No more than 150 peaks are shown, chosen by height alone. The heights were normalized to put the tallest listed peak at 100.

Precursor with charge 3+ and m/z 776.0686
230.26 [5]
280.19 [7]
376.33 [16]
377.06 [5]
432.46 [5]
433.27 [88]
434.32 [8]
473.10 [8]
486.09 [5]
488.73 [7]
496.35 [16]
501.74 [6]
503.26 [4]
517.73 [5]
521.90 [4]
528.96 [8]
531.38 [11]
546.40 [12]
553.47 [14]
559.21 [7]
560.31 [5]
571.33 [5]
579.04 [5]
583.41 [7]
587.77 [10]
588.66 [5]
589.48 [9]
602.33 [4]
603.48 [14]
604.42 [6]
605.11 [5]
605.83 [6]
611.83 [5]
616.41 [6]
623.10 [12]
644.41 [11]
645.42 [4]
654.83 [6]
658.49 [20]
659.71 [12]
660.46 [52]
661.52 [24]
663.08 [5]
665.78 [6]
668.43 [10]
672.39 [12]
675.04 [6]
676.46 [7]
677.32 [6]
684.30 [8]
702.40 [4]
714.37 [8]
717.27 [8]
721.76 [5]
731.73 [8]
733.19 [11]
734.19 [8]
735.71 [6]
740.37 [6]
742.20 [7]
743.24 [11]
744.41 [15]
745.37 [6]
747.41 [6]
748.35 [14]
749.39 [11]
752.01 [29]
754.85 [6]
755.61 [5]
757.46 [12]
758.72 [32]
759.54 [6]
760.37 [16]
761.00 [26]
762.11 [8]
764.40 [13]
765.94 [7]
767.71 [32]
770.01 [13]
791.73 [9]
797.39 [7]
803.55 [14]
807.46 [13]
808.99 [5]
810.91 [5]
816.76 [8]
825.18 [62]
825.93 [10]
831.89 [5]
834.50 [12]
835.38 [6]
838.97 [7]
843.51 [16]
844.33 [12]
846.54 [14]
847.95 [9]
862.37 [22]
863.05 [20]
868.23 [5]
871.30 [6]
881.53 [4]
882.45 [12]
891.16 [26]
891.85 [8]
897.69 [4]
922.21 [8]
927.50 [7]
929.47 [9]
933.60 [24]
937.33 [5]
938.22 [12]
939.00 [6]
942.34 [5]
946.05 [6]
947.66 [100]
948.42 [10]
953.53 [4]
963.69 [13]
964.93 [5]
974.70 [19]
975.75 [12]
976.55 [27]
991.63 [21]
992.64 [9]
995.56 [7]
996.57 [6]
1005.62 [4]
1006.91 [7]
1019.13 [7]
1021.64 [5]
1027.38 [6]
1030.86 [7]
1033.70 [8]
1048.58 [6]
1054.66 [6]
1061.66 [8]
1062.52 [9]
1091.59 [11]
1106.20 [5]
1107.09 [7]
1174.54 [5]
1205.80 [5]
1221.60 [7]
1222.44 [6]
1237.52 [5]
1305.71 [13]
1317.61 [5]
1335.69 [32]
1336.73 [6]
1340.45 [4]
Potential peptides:
1. (+229.16)-VDTIGQMSC(+57.02)NPSFGGIGK(+229.16): 0.99
Mods: a TMT 6/10/11-plex tag on the N-terminus, carbamidomethylation on C9 and a TMT 6/10/11-plex tag on K18 | Calculated mass: 2325.1863 Da | Error: -1.0 ppm | Share of listed intensity explained: 36% | Cleavages seen: 11 of 17 | From protein: 5-taurinomethyluridine-[tRNA] synthase subunit MTO1, mitochondrial (MTO1, Q9Y2Z2) | Observed mass: 2325.184 Da
Peak labels: 376.33 y1 | 433.27 y2 | 546.40 y3 | 603.48 y4 | 660.46 y5 | 807.46 y6 | 991.63 y8 | 496.35 y8++ | 553.47 y9++ | 658.49 b4 | 843.51 b6 | 1061.66 b8 | 1221.60 b9 | 1335.69 b10 | 760.37 b12++ | 862.37 b14++ | 891.16 b15++ | 947.66 b16++ | 825.18 b13-H2O++ | 434.32 y2 isotope | 604.42 y4 isotope | 661.52 y5 isotope | 992.64 y8 isotope | 1222.44 b9 isotope | 1336.73 b10 isotope

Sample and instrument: Sample species: Homo sapiens. Experimental condition: fraction: 18. Digest: trypsin. Fragmentation: CID; instrument: Orbitrap Fusion Lumos. The fragment scans are low resolution (about ±0.5 m/z).